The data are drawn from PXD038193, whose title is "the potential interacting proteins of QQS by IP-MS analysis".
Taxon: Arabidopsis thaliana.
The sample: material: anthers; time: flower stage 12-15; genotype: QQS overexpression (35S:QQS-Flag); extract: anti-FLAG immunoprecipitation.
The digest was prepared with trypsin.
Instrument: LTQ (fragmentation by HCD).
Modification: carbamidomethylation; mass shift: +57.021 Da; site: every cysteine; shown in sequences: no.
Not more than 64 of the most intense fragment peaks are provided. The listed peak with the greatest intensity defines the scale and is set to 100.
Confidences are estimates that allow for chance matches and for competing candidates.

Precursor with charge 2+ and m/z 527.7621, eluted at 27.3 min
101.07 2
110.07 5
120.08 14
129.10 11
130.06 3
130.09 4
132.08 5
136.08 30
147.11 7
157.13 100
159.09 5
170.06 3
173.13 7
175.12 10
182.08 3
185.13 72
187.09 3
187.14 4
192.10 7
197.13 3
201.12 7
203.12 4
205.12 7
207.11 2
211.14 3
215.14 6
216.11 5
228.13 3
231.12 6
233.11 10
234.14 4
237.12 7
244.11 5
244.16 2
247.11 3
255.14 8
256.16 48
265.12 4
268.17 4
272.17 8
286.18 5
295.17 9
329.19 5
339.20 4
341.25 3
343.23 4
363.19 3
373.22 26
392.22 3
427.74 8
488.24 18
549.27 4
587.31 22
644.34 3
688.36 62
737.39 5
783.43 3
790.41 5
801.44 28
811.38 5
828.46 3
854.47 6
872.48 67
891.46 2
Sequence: YTLQWESK - 90%
Modifications: none
Calculated mass: 1053.5131 Da
Precursor error: -3.3 ppm
Bonds covered: 6 of 7
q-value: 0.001
Order not fixed by the main ion series: L3-Q4
Annotated peaks:
  147.11 y1+
  234.14 y2+
  363.19 y3+
  549.27 y4+
  790.41 y6+
  891.46 y7+
  265.12 b2+
  129.10 y1-H2O+
  130.09 y1-NH3+
  247.11 b2-H2O+
  488.24 b4-H2O+
  237.12 a2+
  101.07 immonium Q
  136.08 immonium Y
  159.09 immonium W